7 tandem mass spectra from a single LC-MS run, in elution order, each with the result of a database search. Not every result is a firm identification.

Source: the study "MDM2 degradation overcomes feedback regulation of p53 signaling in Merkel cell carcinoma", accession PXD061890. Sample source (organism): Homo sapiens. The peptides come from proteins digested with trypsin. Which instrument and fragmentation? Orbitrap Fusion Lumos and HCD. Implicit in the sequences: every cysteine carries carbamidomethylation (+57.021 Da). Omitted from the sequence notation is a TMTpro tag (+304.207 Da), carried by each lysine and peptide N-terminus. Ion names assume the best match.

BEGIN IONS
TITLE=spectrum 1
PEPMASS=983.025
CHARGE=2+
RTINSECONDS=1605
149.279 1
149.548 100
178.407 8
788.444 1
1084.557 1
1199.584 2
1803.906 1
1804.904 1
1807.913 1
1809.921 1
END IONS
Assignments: b7 1084.56; b8 1199.58
Leading candidate: QINVSTDDSEVK with a sodium ion in place of a proton (+21.982 Da) (unlocalised) [0.40]

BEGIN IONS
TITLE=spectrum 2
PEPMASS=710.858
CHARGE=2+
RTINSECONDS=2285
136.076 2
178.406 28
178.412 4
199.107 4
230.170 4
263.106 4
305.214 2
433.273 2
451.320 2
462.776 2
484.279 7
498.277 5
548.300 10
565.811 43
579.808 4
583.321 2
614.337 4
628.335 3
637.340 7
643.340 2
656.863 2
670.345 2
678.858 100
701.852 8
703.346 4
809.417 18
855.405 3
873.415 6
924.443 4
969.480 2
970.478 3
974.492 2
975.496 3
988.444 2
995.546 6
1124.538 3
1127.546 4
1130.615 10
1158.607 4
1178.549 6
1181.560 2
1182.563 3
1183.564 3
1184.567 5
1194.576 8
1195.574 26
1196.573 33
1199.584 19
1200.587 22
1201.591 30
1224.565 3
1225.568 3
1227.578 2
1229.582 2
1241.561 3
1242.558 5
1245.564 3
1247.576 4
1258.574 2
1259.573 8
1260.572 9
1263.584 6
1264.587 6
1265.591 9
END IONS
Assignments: none made
Leading candidate: unassigned

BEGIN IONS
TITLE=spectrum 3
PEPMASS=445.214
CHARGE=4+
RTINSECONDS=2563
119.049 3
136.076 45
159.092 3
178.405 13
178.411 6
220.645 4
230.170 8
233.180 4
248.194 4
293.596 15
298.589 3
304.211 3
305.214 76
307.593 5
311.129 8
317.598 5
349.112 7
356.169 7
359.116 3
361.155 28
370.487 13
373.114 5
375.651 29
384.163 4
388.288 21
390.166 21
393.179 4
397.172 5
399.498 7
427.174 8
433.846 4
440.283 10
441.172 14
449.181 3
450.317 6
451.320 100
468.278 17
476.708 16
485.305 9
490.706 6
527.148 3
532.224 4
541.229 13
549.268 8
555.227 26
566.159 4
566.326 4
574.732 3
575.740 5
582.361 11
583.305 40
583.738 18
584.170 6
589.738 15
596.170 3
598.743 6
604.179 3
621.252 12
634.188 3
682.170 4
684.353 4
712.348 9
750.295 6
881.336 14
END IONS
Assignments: y1 451.32; y2 582.36; b1 468.28; b2 621.25; b3 750.30; b4 881.34; a1 440.28; Imm-Y 136.08; whole tag 305.21
Leading candidate: YDEMVESMK, carrying a calcium ion in place of two protons (+37.947 Da) at an undetermined site [0.90]

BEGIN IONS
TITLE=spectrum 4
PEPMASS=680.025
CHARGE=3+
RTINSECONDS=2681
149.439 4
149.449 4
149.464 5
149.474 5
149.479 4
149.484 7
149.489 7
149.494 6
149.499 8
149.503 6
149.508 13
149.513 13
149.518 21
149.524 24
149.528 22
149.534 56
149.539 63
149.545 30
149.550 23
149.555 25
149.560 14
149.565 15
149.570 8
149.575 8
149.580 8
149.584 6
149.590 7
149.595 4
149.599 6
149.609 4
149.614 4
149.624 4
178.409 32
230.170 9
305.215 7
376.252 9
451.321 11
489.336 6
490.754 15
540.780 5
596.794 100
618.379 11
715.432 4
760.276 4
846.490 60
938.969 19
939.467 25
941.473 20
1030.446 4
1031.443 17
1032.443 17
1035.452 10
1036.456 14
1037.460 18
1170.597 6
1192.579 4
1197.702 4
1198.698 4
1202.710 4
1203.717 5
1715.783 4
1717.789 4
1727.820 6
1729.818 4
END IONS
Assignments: y1 451.32; y3 715.43; y5^2 490.75; y7 1192.58; y7^2 596.79; b1 376.25; b2 489.34; b3 618.38; b5 846.49; whole tag 305.22
Leading candidate: ALELDPDNETYK with a sodium ion in place of a proton (+21.982 Da); the site is not settled [0.90]

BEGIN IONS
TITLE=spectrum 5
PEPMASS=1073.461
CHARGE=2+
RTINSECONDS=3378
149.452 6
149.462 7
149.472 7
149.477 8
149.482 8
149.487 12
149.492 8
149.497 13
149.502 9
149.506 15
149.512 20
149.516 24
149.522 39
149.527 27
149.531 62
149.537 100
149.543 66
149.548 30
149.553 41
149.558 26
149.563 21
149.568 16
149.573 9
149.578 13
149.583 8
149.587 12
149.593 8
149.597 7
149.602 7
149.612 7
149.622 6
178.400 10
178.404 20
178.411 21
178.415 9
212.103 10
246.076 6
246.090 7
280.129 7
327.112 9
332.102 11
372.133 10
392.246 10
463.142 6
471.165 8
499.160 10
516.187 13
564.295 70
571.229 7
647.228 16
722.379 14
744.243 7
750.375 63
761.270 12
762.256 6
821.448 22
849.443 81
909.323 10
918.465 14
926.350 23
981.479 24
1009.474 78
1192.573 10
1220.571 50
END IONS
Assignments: y2 280.13; y8 926.35; b1 392.25; b3 564.30; b4 750.38; b5 849.44; b6 1009.47; b8 1220.57; y8-NH3 909.32; a4 722.38; a5 821.45; a6 981.48; a8 1192.57; int. CGN 332.10; int. CPN 372.13; int. CGNM 463.14; int. PSCGN 516.19; int. PSCGNM 647.23
Leading candidate: SGDWVCPNPSCGNMNF [0.85]

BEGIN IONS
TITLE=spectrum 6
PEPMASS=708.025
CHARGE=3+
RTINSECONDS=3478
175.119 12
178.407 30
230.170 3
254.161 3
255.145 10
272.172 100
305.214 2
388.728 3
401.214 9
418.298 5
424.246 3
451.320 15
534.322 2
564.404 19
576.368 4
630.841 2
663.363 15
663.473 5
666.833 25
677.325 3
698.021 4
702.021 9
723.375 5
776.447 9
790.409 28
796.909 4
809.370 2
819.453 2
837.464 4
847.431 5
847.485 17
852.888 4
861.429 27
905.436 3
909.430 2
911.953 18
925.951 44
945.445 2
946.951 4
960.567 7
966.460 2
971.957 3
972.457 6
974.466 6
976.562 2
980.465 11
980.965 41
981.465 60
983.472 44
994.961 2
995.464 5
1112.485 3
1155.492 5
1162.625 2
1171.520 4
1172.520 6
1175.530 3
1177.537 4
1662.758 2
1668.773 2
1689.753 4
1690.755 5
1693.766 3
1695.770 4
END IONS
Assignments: y1 175.12; y2 272.17; y3 401.21; y5 677.33; y6 790.41; y10 1172.52; y15^2 809.37; y16^2 852.89; b1 418.30; b3 576.37; b6 837.46; y2-H2O 254.16; y2-NH3 255.15; y10-NH3 1155.49; b6-H2O 819.45; parent-H2O^3 702.02; whole tag 305.21
Leading candidate: LSASSSISSADLFEEPR + a sodium ion in place of a proton (+21.982 Da) (site open) [0.90]

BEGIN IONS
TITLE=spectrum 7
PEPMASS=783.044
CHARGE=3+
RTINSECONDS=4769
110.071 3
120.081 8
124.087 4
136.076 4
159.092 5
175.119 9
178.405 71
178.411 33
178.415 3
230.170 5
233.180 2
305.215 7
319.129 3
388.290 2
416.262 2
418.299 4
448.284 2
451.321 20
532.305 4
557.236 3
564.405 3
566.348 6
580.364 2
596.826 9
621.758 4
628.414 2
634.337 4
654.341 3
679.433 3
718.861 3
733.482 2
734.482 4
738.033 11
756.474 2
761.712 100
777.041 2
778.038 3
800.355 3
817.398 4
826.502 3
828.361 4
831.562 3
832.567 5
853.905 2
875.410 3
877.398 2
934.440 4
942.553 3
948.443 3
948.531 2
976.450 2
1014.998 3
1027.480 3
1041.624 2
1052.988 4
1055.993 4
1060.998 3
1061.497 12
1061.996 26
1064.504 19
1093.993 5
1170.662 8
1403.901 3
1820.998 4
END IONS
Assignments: y1 175.12; y4 416.26; y6 628.41; y7 756.47; y8 942.55; y9 1041.62; y10 1170.66; y11^2 654.34; y12^2 718.86; y16^2 948.44; b6-CH4SO 976.45; parent-CH4SO^3 761.71; parent-H2O^3 777.04; Imm-W 159.09; whole tag 305.22
Leading candidate: M[+15.9949]NSEEEDEVWQVIIGAR with a sodium ion in place of a proton (+21.982 Da); the site is not settled [0.40]